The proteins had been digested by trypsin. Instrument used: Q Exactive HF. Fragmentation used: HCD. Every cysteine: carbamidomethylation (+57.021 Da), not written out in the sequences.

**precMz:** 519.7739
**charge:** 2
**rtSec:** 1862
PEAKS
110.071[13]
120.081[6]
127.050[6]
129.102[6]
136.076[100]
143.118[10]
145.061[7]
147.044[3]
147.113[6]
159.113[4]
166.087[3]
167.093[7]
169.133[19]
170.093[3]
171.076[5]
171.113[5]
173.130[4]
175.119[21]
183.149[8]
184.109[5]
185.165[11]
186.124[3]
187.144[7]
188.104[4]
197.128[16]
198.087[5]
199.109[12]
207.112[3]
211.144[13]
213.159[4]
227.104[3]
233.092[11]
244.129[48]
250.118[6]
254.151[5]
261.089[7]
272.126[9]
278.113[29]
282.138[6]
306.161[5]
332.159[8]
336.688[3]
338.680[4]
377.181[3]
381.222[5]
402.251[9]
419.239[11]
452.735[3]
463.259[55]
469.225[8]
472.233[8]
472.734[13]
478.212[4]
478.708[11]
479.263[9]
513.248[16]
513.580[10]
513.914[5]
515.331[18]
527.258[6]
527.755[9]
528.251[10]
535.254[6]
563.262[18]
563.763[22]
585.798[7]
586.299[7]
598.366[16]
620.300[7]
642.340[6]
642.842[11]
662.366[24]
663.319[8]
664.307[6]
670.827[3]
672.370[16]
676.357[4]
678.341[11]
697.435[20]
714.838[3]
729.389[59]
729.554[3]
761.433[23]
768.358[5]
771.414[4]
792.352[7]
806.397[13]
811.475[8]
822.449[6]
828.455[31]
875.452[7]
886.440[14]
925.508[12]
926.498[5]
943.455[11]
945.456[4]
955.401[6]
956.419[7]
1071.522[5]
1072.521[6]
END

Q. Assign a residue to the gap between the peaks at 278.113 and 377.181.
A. Gap of 99.068 observed, consistent with residue mass 99.068 for valine (V).

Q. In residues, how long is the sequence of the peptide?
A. The peptide has 8 residues.

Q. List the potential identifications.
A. YNVM(+15.99)INLR
Estimated probability: 0.98

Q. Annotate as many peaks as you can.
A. immonium Y = 136.076, y1 = 175.119, a2 = 250.118, b2-NH3 = 261.089, b2 = 278.113, b3 = 377.181, y6(2+) = 381.222, y3 = 402.251, y4 = 515.331, y5-CH4SO = 598.366, y5 = 662.366, y6-CH4SO = 697.435, y6 = 761.433, y7-CH4SO = 811.475

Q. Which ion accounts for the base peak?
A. m/z 136.076 is immonium Y: the immonium ion of tyrosine.

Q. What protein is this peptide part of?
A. Formimidoyltransferase-cyclodeaminase (SMAX5B_002140, A0A2U9AUW6), residues 495 to 502 (not unique: other genes encoding it, 2).

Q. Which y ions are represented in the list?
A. y1, y3, y4, y5 and y6.

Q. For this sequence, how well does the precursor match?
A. The error is +0.4 ppm relative to the theoretical m/z of 519.7737.